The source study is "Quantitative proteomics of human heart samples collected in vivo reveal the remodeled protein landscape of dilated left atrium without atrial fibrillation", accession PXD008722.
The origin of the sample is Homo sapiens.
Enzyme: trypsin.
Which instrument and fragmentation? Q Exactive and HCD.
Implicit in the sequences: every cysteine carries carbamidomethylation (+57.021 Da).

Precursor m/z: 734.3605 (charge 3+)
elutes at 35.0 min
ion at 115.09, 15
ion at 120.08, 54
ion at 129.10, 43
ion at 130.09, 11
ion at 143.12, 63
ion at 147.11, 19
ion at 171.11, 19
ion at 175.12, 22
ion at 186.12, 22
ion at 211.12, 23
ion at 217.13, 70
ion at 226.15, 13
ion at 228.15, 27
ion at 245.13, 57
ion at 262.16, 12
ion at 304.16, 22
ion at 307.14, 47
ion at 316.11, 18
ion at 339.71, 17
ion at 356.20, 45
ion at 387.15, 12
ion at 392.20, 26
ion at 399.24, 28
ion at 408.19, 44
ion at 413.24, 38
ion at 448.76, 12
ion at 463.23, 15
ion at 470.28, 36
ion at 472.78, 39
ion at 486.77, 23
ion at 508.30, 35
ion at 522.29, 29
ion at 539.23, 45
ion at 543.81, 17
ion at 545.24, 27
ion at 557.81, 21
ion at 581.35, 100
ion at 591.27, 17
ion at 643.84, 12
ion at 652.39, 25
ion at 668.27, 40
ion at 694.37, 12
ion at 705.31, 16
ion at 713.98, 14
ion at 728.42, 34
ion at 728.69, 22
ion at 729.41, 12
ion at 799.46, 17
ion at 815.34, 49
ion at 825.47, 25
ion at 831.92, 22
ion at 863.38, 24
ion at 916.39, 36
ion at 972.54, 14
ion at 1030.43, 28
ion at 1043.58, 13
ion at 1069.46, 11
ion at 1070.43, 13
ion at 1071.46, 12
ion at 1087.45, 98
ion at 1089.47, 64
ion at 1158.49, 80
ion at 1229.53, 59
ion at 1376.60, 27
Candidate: ARQPKPFFAAGNTFEMTCK, high, 99%
PTMs: only the fixed ones
Monoisotopic mass: 2200.0558 Da
Mass error: +1.8 ppm
Matched intensity: 66%
Backbone bonds with an ion: 16 of 18
Source protein: Prostaglandin F2 receptor negative regulator (PTGFRN, Q9P2B2)
Measured neutral mass: 2200.060 Da
Interpreted peaks: 120.08 imm. F | 129.10 y1-H2O | 130.09 y1-NH3 | 147.11 y1 | 211.12 b2-NH3 | 217.13 PF-CO internal | 226.15 PK internal | 228.15 b2 | 245.13 PF internal | 307.14 y2 | 339.71 b6^2 | 356.20 b3 | 392.20 PFF internal | 408.19 y3 | 413.24 b7^2 | 463.23 PFFA internal | 486.77 b8^2 | 522.29 b9^2 | 539.23 y4 | 557.81 b10^2 | 581.35 b5 | 668.27 y5 | 728.69 prec-NH3^3 | 815.34 y6 | 825.47 b7 | 831.92 b15^2 | 916.39 y7 | 972.54 b8 | 1030.43 y8 | 1043.58 b9 | 1070.43 y9-NH3 | 1087.45 y9 | 1158.49 y10 | 1229.53 y11 | 1376.60 y12